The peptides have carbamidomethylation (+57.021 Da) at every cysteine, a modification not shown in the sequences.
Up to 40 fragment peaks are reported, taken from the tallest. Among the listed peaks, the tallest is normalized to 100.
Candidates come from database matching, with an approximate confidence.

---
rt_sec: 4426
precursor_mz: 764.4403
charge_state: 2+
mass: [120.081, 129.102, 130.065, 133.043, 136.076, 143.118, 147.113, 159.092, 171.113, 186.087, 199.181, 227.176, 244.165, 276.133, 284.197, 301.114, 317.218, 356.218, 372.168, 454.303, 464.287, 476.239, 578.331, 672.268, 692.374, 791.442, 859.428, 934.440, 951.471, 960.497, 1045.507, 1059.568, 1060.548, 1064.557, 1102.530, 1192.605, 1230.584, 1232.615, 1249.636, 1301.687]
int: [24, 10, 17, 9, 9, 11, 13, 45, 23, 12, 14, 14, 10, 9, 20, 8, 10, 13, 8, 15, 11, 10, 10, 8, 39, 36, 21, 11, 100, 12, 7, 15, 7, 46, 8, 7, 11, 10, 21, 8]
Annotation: 147.113 -> y1 +K | 244.165 -> y2 +P | 454.303 -> y4 +PL | 960.497 -> y8 | 1059.568 -> y9 +V | 1301.687 -> y11 +EI | 227.176 -> b2 +LL | 356.218 -> b3 +E | 129.102 -> y1-H2O | 199.181 -> a2 | 136.076 -> immonium Y
Suggested sequence: LLEIVDEYVPLPK
Estimated probability: 99%
Mods: none
Precursor error: +4.2 ppm
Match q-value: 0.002
Precursor neutral mass: 1526.866 Da
Order taken from the database: D6-V9, P10-L11

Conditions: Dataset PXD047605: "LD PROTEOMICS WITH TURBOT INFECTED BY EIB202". The sample under study is from Scophthalmus maximus. The digestion used trypsin. The fragmentation method was HCD, and the measurements were made on Q Exactive HF.